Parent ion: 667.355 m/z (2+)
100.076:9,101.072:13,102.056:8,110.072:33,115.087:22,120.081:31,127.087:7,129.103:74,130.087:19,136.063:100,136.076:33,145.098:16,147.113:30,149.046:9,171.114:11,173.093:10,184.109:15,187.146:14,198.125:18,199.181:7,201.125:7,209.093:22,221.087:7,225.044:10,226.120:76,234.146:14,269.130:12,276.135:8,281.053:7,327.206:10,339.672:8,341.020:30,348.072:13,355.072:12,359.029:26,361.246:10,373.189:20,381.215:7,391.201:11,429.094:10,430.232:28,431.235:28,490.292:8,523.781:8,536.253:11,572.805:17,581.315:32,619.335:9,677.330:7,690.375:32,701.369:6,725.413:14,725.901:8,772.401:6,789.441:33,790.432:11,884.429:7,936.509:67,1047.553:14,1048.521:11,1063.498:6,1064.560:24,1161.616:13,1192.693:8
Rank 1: ATPQFVAEETIK (0.99)
Elemental formula: C60H96N14O20
Calculated monoisotopic mass: 1332.6925 Da
Backbone bonds with an ion: 9 of 11
Protein match: [Pyruvate dehydrogenase [acetyl-transferring]]-phosphatase 2, mitochondrial (PTC6, P25646)
Residues: 380-391
Neutral mass: 1332.695 Da
Residues whose order the peaks leave open: A1-T2, T10-I11
Fragment assignments:
y1-H2O	129.103
y8	936.509
y7	789.441
y10²⁺	581.315
y6	690.375
imm F	120.081
y1	147.113
y9	1064.560
internal PQF	373.189
y1-NH3	130.087
y10-NH3²⁺	572.805
a2	145.098
y9-NH3	1047.553
imm Q	101.072
y10	1161.616
y3	361.246
b2	173.093
y5	619.335
y4	490.292
imm E	102.056
y9-H2O²⁺	523.781

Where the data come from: Biological source: Saccharomyces cerevisiae. Percoll-gradient purified mitochondria from YPGlyA-grown cells, guanidine lysis, acetone precipitation, tryptic digestion; Evosep One with Orbitrap Exploris 480, DDA positive mode; searches include phosphoadenosine (HKSTY) and phosphorylation variable modifications. Experimental condition: material: mitochondria; genotype: fmp40 deletion; method: Orbitrap Exploris 480, DDA positive mode. The peptides come from proteins digested with trypsin. Ions fragmented via HCD.